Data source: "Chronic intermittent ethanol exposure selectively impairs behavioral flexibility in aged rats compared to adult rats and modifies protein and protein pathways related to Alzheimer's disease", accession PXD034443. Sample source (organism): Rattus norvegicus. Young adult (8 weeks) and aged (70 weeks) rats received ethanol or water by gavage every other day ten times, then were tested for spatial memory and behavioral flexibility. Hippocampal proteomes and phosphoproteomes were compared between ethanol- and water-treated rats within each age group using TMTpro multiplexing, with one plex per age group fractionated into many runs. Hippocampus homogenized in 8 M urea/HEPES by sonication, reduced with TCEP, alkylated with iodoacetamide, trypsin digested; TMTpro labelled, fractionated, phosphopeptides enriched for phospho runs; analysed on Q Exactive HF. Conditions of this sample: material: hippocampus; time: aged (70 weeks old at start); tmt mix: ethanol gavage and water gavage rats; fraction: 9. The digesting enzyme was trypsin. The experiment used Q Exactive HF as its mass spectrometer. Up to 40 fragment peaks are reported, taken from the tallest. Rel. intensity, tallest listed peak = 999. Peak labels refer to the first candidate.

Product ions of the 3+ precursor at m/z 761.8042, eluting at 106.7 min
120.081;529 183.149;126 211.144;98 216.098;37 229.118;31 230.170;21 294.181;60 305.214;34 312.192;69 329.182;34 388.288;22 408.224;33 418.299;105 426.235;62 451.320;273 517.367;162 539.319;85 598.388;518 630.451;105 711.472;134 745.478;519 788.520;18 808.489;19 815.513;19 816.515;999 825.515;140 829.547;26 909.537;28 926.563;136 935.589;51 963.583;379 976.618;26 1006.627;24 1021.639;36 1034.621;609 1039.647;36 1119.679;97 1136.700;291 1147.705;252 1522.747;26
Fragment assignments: 451.320 = y1 +K[TMTpro], 598.388 = y2 +F, 711.472 = y3 +L, 825.515 = y4 +N, 926.563 = y5 +T, 1039.647 = y6 +L, 1136.700 = y7 +P, 418.299 = b1 +[TMTpro]-L, 517.367 = b2 +V, 630.451 = b3 +L, 745.478 = b4 +D, 816.515 = b5 +A, 963.583 = b6 +F, 1034.621 = b7 +A, 1147.705 = b8 +L, 808.489 = y4-NH3, 909.537 = y5-NH3, 1021.639 = y6-H2O, 1119.679 = y7-NH3, 788.520 = a5, 935.589 = a6, 1006.627 = a7, 183.149 = int. LP-CO, 211.144 = int. LP, 216.098 = int. TN, 229.118 = int. LD, 294.181 = int. PLT-H2O, 312.192 = int. PLT, 329.182 = int. LTN, 426.235 = int. PLTN, 539.319 = int. PLTNL, 120.081 = imm(F), 305.214 = whole tag
Assignment: [TMTpro]-LVLDAFALPLTNLFK[TMTpro] [firm, 99%]
Theoretical neutral mass: 2282.3899 Da | Precursor error: +0.4 ppm | Intensity explained: 97% | Backbone bonds with an ion: 14 of 14 | Measured neutral mass: 2282.391 Da | Order not fixed by the main ion series: none